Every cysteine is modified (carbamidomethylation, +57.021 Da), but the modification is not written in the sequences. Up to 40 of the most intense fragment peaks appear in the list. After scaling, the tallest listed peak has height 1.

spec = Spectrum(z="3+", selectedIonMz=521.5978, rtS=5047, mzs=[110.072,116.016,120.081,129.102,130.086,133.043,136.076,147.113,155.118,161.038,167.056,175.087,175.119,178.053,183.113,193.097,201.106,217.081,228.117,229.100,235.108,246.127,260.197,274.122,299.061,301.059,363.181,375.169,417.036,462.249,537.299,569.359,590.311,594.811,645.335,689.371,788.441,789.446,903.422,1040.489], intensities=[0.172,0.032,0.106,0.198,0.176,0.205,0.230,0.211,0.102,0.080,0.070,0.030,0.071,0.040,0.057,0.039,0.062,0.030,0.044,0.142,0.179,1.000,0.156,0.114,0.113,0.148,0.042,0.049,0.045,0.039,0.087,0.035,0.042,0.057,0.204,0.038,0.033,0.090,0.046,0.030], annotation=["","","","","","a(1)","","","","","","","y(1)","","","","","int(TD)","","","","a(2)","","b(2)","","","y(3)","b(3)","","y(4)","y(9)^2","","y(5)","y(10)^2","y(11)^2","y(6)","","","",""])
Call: CLTDVERVQVMGR
Probability: 0.99
Other contenders: none in contention
Formula: C63H111N21O21S2; Precursor mass error: +0.7 ppm; Bond coverage: 8 of 12; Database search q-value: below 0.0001; Precursor neutral mass: 1561.772 Da

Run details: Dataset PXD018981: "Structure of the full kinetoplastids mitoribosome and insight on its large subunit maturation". Species listed for the study: Leishmania tarentolae and Trypanosoma cruzi cruzi. Digestion: trypsin. Recorded with HCD fragmentation (instrument: Q Exactive).